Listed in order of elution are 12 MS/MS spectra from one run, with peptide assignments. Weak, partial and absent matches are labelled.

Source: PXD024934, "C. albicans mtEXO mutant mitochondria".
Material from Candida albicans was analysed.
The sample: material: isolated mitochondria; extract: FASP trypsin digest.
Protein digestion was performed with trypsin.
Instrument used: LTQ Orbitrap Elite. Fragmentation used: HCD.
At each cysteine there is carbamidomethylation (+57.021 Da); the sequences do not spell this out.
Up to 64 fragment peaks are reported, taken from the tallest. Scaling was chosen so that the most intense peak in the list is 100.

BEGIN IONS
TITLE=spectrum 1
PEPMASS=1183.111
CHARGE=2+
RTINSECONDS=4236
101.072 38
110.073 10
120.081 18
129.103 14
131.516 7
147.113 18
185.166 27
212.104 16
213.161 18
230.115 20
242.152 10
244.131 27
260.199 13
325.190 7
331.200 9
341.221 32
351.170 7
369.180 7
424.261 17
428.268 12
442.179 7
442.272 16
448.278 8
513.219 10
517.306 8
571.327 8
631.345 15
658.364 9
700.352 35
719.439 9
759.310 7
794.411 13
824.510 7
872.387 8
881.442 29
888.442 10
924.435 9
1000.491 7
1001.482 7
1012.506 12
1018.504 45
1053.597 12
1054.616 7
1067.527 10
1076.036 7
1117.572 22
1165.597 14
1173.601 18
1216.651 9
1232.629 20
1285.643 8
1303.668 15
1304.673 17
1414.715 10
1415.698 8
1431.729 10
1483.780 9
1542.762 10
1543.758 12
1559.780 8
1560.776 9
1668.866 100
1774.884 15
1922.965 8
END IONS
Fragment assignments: 147.113 [y(1) +K]; 260.199 [y(2) +I]; 517.306 [y(4) +QE]; 631.345 [y(5) +N]; 794.411 [y(6) +Y]; 881.442 [y(7) +S]; 1018.504 [y(8) +H]; 1117.572 [y(9) +V]; 1216.651 [y(10) +V]; 1303.668 [y(11) +S]; 1431.729 [y(12) +Q]; 1559.780 [y(13) +Q]; 1774.884 [y(15) +SQ]; 1076.036 [y(18)(2+) +QTF]; 213.161 [b(2) +VI]; 341.221 [b(3) +Q]; 442.272 [b(4) +T]; 129.103 [y(1)-H2O]; 1000.491 [y(8)-H2O]; 1001.482 [y(8)-NH3]; 1414.715 [y(12)-NH3]; 1542.762 [y(13)-NH3]; 1067.527 [y(18)-NH3(2+)]; 424.261 [b(4)-H2O]; 571.327 [b(5)-H2O]; 658.364 [b(6)-H2O]; 185.166 [a(2)]; 1173.601 [parent-NH3(2+)]; 212.104 [internal QT-H2O]; 230.115 [internal QT]; 242.152 [internal IQ]; 101.072 [immonium Q]; 110.073 [immonium H]; 120.081 [immonium F]; 1304.673 [y(11)+i]; 1543.758 [y(13)-NH3+i]; 1560.776 [y(13)+i]
Match: VIQTFSQQQSVVHSYNQEIK picked at isotope +2 - 0.99
Mods: none
Measured neutral mass: 2364.207 Da (M+2 peak)
Order not fixed by the main ion series: V1-I2, S6-Q7, Q17-E18

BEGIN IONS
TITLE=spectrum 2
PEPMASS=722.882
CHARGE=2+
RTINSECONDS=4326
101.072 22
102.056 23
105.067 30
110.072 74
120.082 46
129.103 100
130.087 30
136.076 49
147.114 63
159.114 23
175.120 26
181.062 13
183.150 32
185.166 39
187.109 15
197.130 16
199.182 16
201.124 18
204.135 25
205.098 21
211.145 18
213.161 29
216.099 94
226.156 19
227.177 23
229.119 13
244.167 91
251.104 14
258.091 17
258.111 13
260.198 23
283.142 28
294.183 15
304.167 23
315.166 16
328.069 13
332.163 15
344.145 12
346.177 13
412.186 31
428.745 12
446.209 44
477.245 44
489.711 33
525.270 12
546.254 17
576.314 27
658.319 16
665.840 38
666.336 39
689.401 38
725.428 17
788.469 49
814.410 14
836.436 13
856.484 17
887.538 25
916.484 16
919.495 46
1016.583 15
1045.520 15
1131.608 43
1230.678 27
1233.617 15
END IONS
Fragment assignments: 147.114 [y(1) +K]; 244.167 [y(2) +P]; 919.495 [y(9)]; 1233.617 [y(12) +GQE]; 665.840 [y(13)(2+) +P]; 211.145 [b(2) +LP]; 525.270 [b(5) +GQE]; 129.103 [y(1)-H2O]; 130.087 [y(1)-NH3]; 226.156 [y(2)-H2O]; 183.150 [a(2)]; 283.142 [internal PGQ]; 412.186 [internal PGQE]; 101.072 [immonium Q]; 102.056 [immonium E]; 120.082 [immonium F]; 666.336 [y(13)(2+)+i]
Match: LPGQEPSGFSSLPK picked at isotope +1 - 0.85
Mods: none
Measured neutral mass: 1443.749 Da (M+1 peak)
Order not fixed by the main ion series: G3-E5, P6-L12

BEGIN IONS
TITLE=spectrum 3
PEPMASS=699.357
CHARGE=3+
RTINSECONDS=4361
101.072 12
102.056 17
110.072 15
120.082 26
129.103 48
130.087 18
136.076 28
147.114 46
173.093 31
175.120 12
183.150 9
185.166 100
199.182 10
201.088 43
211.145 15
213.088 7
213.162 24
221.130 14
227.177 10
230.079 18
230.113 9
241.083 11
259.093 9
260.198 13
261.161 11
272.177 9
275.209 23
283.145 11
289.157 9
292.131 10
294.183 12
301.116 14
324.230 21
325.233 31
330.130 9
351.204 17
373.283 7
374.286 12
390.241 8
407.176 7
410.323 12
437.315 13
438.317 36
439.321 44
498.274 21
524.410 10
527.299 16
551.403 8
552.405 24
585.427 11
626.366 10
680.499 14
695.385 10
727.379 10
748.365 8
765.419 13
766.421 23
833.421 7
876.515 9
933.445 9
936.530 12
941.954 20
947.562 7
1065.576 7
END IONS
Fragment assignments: 147.114 [y(1) +K]; 275.209 [y(2) +K]; 390.241 [y(3) +D]; 527.299 [y(4) +H]; 626.366 [y(5) +V]; 876.515 [y(7) +HL]; 947.562 [y(8) +A]; 727.379 [y(12)(2+)]; 941.954 [y(16)(2+)]; 213.162 [b(2) +VI]; 129.103 [y(1)-H2O]; 130.087 [y(1)-NH3]; 933.445 [y(16)-NH3(2+)]; 185.166 [a(2)]; 301.116 [internal DNA]; 102.056 [immonium E]; 110.072 [immonium H]; 120.082 [immonium F]
Match: VIDNAETEEFAHLVHDKK picked at isotope +1 - 0.90
Mods: none
Measured neutral mass: 2095.049 Da (M+1 peak)
Order not fixed by the main ion series: V1-I2, D3-E6, T7-F10, H12-L13

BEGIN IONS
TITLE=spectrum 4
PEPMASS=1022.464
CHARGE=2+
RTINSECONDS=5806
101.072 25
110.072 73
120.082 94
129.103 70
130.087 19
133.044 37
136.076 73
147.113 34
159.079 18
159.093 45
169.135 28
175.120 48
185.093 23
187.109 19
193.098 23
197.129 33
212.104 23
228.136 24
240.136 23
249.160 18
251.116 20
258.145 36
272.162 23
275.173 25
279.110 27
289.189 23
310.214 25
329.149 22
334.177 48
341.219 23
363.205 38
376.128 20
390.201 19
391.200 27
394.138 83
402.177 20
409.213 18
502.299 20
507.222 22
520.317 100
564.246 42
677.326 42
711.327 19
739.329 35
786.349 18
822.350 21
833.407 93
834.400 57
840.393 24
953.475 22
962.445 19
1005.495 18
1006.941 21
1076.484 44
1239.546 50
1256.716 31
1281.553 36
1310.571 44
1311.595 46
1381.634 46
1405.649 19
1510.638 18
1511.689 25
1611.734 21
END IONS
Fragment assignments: 175.120 [y(1) +R]; 833.407 [y(7)]; 962.445 [y(8) +E]; 1076.484 [y(9) +N]; 1239.546 [y(10) +Y]; 1310.571 [y(11) +A]; 1381.634 [y(12) +A]; 1510.638 [y(13) +E]; 1611.734 [y(14) +T]; 159.079 [b(2) +TG]; 272.162 [b(3) +L]; 786.349 [b(8)-H2O]; 133.044 [immonium C(cam)]; 136.076 [immonium Y]
Match: TGLCTEAAYNEPGELMMR picked at isotope +1 - 0.99
Mods: only the fixed ones
Measured neutral mass: 2042.913 Da (M+1 peak)
Order not fixed by the main ion series: T1-G2, P12-M17

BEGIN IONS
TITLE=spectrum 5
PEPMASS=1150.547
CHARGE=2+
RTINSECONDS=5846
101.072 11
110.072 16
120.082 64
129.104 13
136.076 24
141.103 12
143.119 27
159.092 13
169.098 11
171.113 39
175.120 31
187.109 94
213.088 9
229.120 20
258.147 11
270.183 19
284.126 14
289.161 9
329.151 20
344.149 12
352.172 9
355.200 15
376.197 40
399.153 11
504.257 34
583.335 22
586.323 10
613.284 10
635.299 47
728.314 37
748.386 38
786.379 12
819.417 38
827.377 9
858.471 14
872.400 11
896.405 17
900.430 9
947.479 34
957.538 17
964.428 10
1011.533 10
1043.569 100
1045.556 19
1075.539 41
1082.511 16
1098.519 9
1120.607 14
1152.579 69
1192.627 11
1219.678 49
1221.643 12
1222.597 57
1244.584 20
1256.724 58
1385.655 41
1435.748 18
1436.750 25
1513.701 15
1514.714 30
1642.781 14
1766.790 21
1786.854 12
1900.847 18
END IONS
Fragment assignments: 175.120 [y(1) +R]; 289.161 [y(2) +N]; 376.197 [y(3) +S]; 504.257 [y(4) +Q]; 635.299 [y(5) +M]; 748.386 [y(6) +L]; 819.417 [y(7) +A]; 947.479 [y(8) +Q]; 1075.539 [y(9) +Q]; 1222.597 [y(10) +F]; 1385.655 [y(11) +Y]; 1514.714 [y(12) +Q(+0.98)]; 1642.781 [y(13) +Q]; 1786.854 [y(15) +GS]; 171.113 [b(2) +AV]; 270.183 [b(3) +V]; 786.379 [b(8)]; 143.119 [a(2)]; 344.149 [internal VED]; 101.072 [immonium Q]; 120.082 [immonium F]; 136.076 [immonium Y]
Match: AVVEDGSQQ(+0.98)YFQQALMQSNR - 0.55 / AVVEDGSQQYFQQALMQSNR picked at isotope +1 - 0.35
Measured neutral mass: 2299.079 Da

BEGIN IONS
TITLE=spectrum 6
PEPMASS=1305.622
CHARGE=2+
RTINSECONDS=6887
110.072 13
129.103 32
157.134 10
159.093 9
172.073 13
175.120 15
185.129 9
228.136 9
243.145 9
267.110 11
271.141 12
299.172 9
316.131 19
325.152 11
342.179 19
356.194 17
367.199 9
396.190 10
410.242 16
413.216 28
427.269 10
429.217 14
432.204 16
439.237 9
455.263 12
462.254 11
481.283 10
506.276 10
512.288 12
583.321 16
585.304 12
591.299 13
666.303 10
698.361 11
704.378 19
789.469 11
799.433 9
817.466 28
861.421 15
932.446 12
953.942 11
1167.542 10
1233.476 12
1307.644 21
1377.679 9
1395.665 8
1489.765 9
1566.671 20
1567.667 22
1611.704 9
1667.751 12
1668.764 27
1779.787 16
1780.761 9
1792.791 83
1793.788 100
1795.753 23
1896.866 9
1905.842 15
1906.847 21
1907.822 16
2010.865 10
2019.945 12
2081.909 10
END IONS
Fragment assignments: 175.120 [y(1) +R]; 432.204 [y(3) +PC]; 666.303 [y(5) +AY]; 1566.671 [y(13)]; 1792.791 [y(15) +PE]; 1905.842 [y(16) +L]; 1167.542 [y(19)(2+) +WEI]; 462.254 [b(3) +FKW]; 591.299 [b(4) +E]; 704.378 [b(5) +I]; 817.466 [b(6) +L]; 789.469 [a(6)]; 429.217 [internal WEI]; 110.072 [immonium H]; 159.093 [immonium W]; 1567.667 [y(13)+i]; 1793.788 [y(15)+i]; 1906.847 [y(16)+i]
Match: FKWEILPEPVHGMYSEAYPCR picked at isotope +1 - 0.90
Mods: only the fixed ones
Measured neutral mass: 2609.229 Da (M+1 peak)
Order not fixed by the main ion series: F1-K2, P7-E8, P9-E16, A17-Y18, P19-C20

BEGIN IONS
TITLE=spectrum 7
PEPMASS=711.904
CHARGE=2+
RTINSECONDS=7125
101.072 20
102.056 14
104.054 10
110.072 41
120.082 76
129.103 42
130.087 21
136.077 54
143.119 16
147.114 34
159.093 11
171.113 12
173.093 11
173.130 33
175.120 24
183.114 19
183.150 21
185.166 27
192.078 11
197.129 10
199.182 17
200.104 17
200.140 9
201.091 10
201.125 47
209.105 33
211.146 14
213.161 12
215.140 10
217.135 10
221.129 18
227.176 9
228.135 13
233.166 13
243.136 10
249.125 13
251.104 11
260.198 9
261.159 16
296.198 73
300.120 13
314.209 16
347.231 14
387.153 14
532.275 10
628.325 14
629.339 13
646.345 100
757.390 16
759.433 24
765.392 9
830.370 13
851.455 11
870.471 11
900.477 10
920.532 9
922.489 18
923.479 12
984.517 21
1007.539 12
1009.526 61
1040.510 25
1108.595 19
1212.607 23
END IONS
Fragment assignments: 147.114 [y(1) +K]; 260.198 [y(2) +L]; 347.231 [y(3) +S]; 646.345 [y(6) +PSD]; 759.433 [y(7) +L]; 922.489 [y(8) +Y]; 1009.526 [y(9) +S]; 1108.595 [y(10) +V]; 201.125 [b(2) +LS]; 314.209 [b(3) +L]; 129.103 [y(1)-H2O]; 130.087 [y(1)-NH3]; 183.114 [b(2)-H2O]; 296.198 [b(3)-H2O]; 173.130 [a(2)]; 183.150 [internal LP-CO]; 185.166 [internal LV-CO]; 211.146 [internal LP]; 213.161 [internal LV]; 251.104 [internal SY]; 300.120 [internal PSD]; 387.153 [internal PSDS]; 136.077 [immonium Y]
Match: LSLVSYLPSDSLK picked at isotope +1 - 0.99
Mods: none
Measured neutral mass: 1421.793 Da (M+1 peak)
Order not fixed by the main ion series: L1-S2, P8-D10

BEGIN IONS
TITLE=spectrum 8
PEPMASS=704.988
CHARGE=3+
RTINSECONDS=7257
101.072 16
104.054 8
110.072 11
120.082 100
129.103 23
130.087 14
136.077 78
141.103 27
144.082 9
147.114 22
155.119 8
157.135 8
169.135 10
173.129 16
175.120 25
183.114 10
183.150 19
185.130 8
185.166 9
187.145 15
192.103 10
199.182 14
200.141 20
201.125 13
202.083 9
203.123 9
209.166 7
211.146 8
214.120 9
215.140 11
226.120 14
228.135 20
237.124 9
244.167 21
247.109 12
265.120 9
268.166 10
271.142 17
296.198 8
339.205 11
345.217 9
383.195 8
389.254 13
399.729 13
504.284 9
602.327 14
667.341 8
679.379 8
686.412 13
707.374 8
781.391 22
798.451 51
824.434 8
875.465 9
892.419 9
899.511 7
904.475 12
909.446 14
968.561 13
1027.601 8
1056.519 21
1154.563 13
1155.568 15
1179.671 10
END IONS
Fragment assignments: 175.120 [y(1) +R]; 389.254 [y(3) +TI]; 504.284 [y(4) +D]; 667.341 [y(5) +Y]; 781.391 [y(6) +N]; 909.446 [y(7) +Q]; 1056.519 [y(8) +F]; 202.083 [b(2) +NS]; 892.419 [y(7)-NH3]; 101.072 [immonium Q]; 120.082 [immonium F]; 136.077 [immonium Y]
Match: NSDGTFGDYVFQNYDTIR picked at isotope +1 - 0.99
Mods: none
Measured neutral mass: 2111.942 Da (M+1 peak)
Order not fixed by the main ion series: N1-S2, D3-V10, T16-I17

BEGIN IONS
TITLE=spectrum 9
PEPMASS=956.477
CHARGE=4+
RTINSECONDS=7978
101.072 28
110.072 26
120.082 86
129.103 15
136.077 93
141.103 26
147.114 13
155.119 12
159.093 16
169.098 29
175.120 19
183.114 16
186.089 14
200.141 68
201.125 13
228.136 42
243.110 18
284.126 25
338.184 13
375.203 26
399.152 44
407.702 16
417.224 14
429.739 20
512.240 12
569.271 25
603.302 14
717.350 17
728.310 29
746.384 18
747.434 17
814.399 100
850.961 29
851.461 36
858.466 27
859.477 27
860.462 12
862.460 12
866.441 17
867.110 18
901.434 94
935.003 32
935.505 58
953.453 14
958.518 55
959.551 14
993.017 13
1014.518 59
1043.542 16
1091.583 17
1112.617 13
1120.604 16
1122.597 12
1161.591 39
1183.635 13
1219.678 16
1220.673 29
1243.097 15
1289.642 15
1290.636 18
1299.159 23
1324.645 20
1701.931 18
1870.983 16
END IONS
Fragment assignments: 175.120 [y(1) +R]; 417.224 [y(3) +QN]; 603.302 [y(4) +W]; 717.350 [y(5) +N]; 814.399 [y(6) +P]; 407.702 [y(6)(2+)]; 901.434 [y(7) +S]; 1014.518 [y(8) +L]; 1161.591 [y(9) +F]; 1289.642 [y(10) +Q]; 1243.097 [y(20)(2+)]; 228.136 [b(2) +NL]; 375.203 [b(3) +F]; 746.384 [b(7)]; 859.477 [b(8) +L]; 200.141 [a(2)]; 141.103 [internal PA-CO]; 169.098 [internal PA]; 183.114 [internal LS-H2O]; 186.089 [internal GQ]; 201.125 [internal LS]; 243.110 [internal NQ]; 101.072 [immonium Q]; 110.072 [immonium H]; 120.082 [immonium F]; 136.077 [immonium Y]; 159.093 [immonium W]; 1290.636 [y(10)+i]
Match: NLFSGQVLYSQVPAYHEN(+0.98)QINQQFLSPNWQNR picked at isotope +2 - 0.30 / NLFSGQVLYSQVPAYHENQIN(+0.98)QQFLSPNWQNR picked at isotope +2 - 0.20 / NLFSGQVLYSQVPAYHENQINQQFLSPNWQNR picked at isotope +3 - 0.15 / NLFSGQVLYSQVPAYHENQ(+0.98)INQQFLSPNWQNR picked at isotope +2 - 0.10
Measured neutral mass: 3821.879 Da (M+2 peak)

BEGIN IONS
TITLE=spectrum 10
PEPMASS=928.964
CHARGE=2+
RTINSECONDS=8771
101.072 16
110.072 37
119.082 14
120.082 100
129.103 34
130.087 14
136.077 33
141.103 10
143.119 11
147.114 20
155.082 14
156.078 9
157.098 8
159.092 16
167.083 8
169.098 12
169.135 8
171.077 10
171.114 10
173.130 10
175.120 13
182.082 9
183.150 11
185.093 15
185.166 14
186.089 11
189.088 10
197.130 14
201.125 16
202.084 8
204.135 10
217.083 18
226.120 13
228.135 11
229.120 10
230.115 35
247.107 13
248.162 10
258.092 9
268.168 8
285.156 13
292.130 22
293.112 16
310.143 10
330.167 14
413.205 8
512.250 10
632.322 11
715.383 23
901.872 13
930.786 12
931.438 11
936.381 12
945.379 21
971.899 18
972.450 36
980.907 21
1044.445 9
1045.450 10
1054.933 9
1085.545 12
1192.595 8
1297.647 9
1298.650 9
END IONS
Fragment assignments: 147.114 [y(1) +K]; 1297.647 [y(11)]; 217.083 [b(2) +TD]; 330.167 [b(3) +I]; 129.103 [y(1)-H2O]; 130.087 [y(1)-NH3]; 189.088 [a(2)]; 120.082 [immonium F]; 1298.650 [y(11)+i]
Match: TDIVECTFLNLDSSIK picked at isotope +2 - 0.35
Measured neutral mass: 1855.913 Da (M+2 peak)

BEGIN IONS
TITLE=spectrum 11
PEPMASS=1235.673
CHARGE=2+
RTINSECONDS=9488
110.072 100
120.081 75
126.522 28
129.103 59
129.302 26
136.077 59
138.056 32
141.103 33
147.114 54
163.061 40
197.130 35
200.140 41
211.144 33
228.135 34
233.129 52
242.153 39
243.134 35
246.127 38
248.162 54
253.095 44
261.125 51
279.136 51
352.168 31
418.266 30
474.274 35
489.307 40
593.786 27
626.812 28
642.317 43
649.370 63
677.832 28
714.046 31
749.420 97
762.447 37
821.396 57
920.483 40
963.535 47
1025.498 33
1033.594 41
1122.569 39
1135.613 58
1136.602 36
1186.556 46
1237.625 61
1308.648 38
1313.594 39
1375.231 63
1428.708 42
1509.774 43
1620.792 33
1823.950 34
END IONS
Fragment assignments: 147.114 [y(1) +K]; 248.162 [y(2) +T]; 418.266 [y(4) +GI]; 489.307 [y(5) +A]; 749.420 [y(7) +PY]; 963.535 [y(9) +IT]; 1135.613 [y(11) +GD]; 649.370 [b(6)]; 762.447 [b(7) +I]; 1122.569 [b(10) +AEC]; 129.103 [y(1)-H2O]; 242.153 [internal AGI]; 110.072 [immonium H]; 136.077 [immonium Y]
Match: IAIVHDIAECLVGDITPYAGITK picked at isotope +1 - 0.90
Mods: only the fixed ones
Measured neutral mass: 2469.331 Da (M+1 peak)
Order not fixed by the main ion series: I1-D6, A8-C10, L11-V12, G13-D14, I15-T16, P17-Y18, G20-I21

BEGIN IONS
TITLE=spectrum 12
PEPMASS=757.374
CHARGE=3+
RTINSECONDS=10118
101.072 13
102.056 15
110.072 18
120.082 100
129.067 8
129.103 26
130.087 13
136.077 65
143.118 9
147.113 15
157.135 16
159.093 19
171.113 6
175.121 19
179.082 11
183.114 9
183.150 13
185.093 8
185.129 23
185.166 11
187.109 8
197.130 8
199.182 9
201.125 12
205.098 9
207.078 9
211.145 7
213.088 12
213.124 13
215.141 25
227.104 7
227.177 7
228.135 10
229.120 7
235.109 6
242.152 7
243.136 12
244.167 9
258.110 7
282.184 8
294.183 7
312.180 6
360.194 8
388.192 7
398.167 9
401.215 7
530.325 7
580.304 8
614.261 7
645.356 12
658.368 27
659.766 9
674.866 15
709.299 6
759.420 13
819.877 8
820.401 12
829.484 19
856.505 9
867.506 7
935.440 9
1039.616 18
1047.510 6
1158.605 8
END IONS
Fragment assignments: 175.121 [y(1) +R]; 820.401 [y(7)]; 819.877 [y(14)(2+)]; 185.129 [b(2) +AL]; 401.215 [b(4)-H2O]; 157.135 [a(2)]; 102.056 [immonium E]; 120.082 [immonium F]; 159.093 [immonium W]
Match: ALFSIVGSEMDWLDDKLSSR picked at isotope +1 - 0.30 / QTQFRNGNTLMGNNENRFK picked at isotope +1 - 0.10
Measured neutral mass: 2269.100 Da (M+1 peak)